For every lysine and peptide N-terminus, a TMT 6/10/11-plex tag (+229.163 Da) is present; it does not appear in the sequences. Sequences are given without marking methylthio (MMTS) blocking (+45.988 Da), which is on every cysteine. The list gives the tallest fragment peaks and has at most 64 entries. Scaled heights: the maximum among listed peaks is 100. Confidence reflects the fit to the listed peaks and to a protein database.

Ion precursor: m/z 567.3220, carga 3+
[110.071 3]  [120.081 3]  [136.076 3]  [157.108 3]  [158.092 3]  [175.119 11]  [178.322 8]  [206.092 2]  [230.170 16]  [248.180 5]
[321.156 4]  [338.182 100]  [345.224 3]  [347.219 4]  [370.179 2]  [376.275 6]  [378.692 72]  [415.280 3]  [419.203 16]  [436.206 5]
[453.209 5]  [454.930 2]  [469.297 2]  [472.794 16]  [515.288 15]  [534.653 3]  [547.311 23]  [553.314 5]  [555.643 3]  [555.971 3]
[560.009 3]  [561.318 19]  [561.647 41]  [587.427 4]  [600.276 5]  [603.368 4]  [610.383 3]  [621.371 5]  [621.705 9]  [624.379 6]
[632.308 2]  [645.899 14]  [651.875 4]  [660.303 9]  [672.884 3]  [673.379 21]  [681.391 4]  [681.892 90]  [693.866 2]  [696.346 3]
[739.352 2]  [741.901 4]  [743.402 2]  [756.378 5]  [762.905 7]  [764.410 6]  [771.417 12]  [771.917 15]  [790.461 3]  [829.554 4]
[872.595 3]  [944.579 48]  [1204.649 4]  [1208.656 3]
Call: KLEDFRDYR
Certainty: confident, 99%
Modifications: only the fixed ones; Theoretical neutral mass: 1698.9459 Da; Precursor mass error: -1.0 ppm; Intensity explained: 71%; Stretches of unproven order: L2-E3, F5-R6
Explained peaks:
- 175.119: y1 +R
- 338.182: y2 +Y
- 453.209: y3 +D
- 756.378: y5 +FR
- 378.692: y5++
- 436.206: y6++ +D
- 587.427: b1 +K
- 829.554: b3 +LE
- 415.280: b3++
- 944.579: b4 +D
- 472.794: b4++
- 624.379: b6++ +FR
- 681.892: b7++ +D
- 157.108: y1-H2O
- 158.092: y1-NH3
- 321.156: y2-NH3
- 739.352: y5-NH3
- 370.179: y5-NH3++
- 672.884: b7-H2O++
- 673.379: b7-NH3++
- 561.318: precursor-H2O+++
- 561.647: precursor-NH3+++
- 419.203: int(DFR)
- 120.081: imm. F
- 136.076: imm. Y
- 230.170: cleaved tag

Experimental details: The sample analysed here came from Mus musculus. The sample: strain: C57BL/6J; material: quadriceps muscle; extract: TiO2 phosphopeptide enrichment (acetyl-lysine flow-through); sex: female; mixed groups: young, aged, aged + Corylin, pooled reference. Cleaved with trypsin. Measurements were performed with Orbitrap Fusion Lumos as the instrument.